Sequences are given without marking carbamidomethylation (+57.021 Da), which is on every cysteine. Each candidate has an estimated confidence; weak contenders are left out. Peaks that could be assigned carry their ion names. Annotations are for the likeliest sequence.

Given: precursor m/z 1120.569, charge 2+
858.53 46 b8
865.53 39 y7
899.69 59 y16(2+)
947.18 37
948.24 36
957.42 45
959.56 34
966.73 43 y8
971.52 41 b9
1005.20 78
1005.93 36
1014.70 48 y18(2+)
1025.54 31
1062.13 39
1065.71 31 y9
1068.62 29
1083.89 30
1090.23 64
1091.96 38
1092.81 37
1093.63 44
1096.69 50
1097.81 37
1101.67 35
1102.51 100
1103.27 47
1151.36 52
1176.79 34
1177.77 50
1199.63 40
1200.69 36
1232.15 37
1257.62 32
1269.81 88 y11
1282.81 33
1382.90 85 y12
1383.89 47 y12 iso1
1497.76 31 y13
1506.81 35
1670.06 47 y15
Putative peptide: IVDDKGDDLGFVTFVEELTK - firm, 99%
Modifications: none
Monoisotopic mass: 2239.1260 Da
Explained intensity: 34%

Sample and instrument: The sample was sourced from Chlamydomonas reinhardtii. Co-fractionation mass spectrometry (CF-MS) of Chlamydomonas reinhardtii native protein extracts, used to find conserved plant protein complexes. Whole-organism extract of strain UTEX 90 was separated by size exclusion and by ion exchange chromatography. An attempted nuclear extract of the cell-wall-less strain UTEX 2337 was separated by size exclusion. Each fraction was analysed by LC-MS/MS. Experimental condition: run type: fraction series; strain: UTEX 2337 (cell wall-less); material: whole cells; extract: nuclear extract (CelLytic PN kit); method: size exclusion fractionation (BioSep-SEC-s4000), Orbitrap Fusion; fraction: 27. Enzyme used for proteolysis: trypsin. Expect fragment mass errors of up to 0.5 m/z.